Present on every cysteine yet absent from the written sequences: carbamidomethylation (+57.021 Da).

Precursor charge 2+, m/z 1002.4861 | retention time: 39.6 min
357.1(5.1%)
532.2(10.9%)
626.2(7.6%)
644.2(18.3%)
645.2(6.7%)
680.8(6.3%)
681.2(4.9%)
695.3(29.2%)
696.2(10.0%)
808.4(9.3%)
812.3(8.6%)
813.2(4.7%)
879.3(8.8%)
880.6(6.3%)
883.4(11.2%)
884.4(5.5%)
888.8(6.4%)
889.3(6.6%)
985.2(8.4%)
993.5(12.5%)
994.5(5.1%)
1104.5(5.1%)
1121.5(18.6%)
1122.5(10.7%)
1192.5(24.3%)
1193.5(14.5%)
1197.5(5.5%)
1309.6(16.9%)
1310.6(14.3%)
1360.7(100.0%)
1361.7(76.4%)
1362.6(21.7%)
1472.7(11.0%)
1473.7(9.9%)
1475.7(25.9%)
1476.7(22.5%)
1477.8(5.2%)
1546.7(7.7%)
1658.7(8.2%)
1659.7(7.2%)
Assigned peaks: 532.2 is y5; 695.3 is y6; 808.4 is y7; 879.3 is y8; 1121.5 is y10; 1192.5 is y11; 1360.7 is y13; 680.8 is y13^2; 1475.7 is y14; 1546.7 is y15; 889.3 is y17^2; 357.1 is b3; 644.2 is b6; 812.3 is b8; 883.4 is b9; 1309.6 is b13; 1472.7 is b14; 1658.7 is b16; 1104.5 is y10-NH3; 626.2 is b6-H2O; 645.2 is b6 13C; 696.2 is y6 13C; 813.2 is b8 13C; 884.4 is b9 13C; 1122.5 is y10 13C; 1193.5 is y11 13C; 1310.6 is b13 13C; 1361.7 is y13 13C; 1473.7 is b14 13C; 1476.7 is y14 13C; 1659.7 is b16 13C
First choice: VQETADPAAQNAIYGEAQK
Match confidence: 0.99
Alternatives: none
Modified residues: none | Chemical formula: C85H134N24O32 | Matched intensity: 87% | Cleavages seen: 12 of 18 | Residues the ladder does not order: V1-Q2, P7-A8, Q10-N11, G15-E16, A17-K19

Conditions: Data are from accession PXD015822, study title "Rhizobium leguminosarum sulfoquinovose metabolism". Origin (species): Rhizobium cf. leguminosarum. Whole-cell lysates in SDS buffer, acetone precipitation, urea/thiourea resuspension, TCEP reduction, chloroacetamide alkylation, overnight trypsin digestion, C18 StageTip cleanup; label-free DDA on LTQ Orbitrap Elite. Conditions of this sample: material: whole cell lysate; treatment: sulfoquinovose. Digest: trypsin. The spectra come from LTQ Orbitrap Elite, and fragmentation was by CID. Fragments were measured at unit resolution, so match them within 0.5 m/z.